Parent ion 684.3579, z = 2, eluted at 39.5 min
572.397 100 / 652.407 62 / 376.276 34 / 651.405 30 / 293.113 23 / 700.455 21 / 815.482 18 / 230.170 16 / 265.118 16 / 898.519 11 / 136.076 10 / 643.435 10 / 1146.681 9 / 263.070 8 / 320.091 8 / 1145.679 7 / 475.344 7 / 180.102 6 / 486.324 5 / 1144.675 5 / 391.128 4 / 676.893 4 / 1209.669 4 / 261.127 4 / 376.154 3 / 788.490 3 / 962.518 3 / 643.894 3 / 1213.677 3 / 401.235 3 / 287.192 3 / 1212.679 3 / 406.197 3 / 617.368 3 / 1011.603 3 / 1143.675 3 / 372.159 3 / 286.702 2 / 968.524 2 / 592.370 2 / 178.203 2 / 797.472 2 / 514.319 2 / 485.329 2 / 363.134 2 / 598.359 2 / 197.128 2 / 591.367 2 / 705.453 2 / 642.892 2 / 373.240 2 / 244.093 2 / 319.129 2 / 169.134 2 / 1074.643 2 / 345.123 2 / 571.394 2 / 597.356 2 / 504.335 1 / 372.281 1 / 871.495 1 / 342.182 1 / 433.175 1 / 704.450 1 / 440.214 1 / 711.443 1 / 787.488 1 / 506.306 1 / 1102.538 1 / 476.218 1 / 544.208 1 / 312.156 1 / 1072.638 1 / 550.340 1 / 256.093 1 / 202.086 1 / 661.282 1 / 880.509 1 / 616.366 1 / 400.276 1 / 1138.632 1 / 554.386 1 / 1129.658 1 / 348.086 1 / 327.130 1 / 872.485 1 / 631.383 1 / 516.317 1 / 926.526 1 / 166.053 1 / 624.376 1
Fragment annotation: [(136.076, "immonium Y"), (169.134, "PV-CO internal"), (197.128, "PV internal"), (230.170, "tag ion"), (244.093, "DGA internal"), (261.127, "IM[+15.9949] internal"), (263.070, "M[+15.9949]D internal"), (265.118, "a_2"), (293.113, "b_2"), (320.091, "M[+15.9949]DG internal"), (376.154, "IM[+15.9949]D internal"), (376.276, "y_1"), (391.128, "M[+15.9949]DGA internal"), (406.197, "b_3"), (433.175, "IM[+15.9949]DG internal"), (475.344, "y_2"), (554.386, "y_3-H2O"), (572.397, "y_3"), (643.435, "y_4"), (661.282, "b_6-CH4SO"), (700.455, "y_5"), (797.472, "y_6-H2O"), (815.482, "y_6"), (898.519, "y_7-CH4SO"), (962.518, "y_7"), (1011.603, "y_8-CH4SO")]
Proposed peptide: YEIM[+15.9949]DGAPVK[+229.1629] [0.99]
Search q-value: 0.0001 | Protein match: Vacuolar protein sorting-associated protein 26A (Vps26a, P40336) | Species: Mus musculus

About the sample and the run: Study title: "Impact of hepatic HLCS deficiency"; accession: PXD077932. The sample was taken from Mus musculus. Recorded for this sample: run type: fraction series; material: liver; genotype: Hlcs floxed; time: 24 h fasted; tmt mix: eGFP-injected control and iCre-injected Hlcs liver knockout; fraction: 7. Enzyme used for proteolysis: trypsin. Instrument and fragmentation method: Orbitrap Fusion Lumos, HCD.